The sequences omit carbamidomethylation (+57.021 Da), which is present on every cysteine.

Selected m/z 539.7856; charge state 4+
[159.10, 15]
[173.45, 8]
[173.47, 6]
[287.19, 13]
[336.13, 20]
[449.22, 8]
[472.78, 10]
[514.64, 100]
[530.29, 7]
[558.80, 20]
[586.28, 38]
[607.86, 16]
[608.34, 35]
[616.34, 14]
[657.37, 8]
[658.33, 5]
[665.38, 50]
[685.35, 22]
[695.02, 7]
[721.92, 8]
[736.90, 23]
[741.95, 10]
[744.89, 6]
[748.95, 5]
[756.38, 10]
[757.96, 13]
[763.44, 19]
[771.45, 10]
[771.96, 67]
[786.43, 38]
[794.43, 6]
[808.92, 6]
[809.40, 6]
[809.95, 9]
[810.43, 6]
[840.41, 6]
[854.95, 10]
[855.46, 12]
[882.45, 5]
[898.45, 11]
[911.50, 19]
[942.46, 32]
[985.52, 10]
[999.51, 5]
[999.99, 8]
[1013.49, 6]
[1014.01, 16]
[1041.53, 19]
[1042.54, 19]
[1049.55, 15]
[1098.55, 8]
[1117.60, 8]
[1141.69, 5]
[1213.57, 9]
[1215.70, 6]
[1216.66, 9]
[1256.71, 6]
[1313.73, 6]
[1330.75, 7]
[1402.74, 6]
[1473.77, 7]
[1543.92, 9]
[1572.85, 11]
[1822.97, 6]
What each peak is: z2 +RK = 287.19; z8++ = 472.78; z9++ +D = 530.29; z10++ +G = 558.80; z11++ +V = 608.34; z13++ +AW = 736.90; z14++ +V = 786.43; z15++ +H = 854.95; z16++ +L = 911.50; z18+++ +NM[Oxidation] = 695.02; c3 +GNM[Oxidation] = 336.13; c4 +L = 449.22; c5 +H = 586.28; c6 +V = 685.35; c7 +A = 756.38; c8 +W = 942.46; c9 +V = 1041.53; c10 +G = 1098.55; c11 +D = 1213.57; c18++ = 1014.01; z10+H = 1117.60; z11+H = 1216.66; z14+H = 1572.85; z15++ 13C = 855.46; c9 13C = 1042.54
Matches:
* GNM[Oxidation]LHVAWVGDSQVMLVRK (prob. 90%)
Modifications: oxidation on M3
Formula: C94H154N28O26S2
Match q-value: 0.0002
Stretches of unproven order: N2-M3, S12-V17

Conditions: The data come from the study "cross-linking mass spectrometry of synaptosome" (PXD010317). Taxon: Mus musculus. Recorded for this sample: run type: fraction series; strain: C57BL/6; material: hippocampus; extract: synaptosome fraction; treatment: DSSO cross-linking; fraction: SCX fraction 19. Cleavage enzyme: trypsin. Which instrument and fragmentation? LTQ Orbitrap Elite and ETD.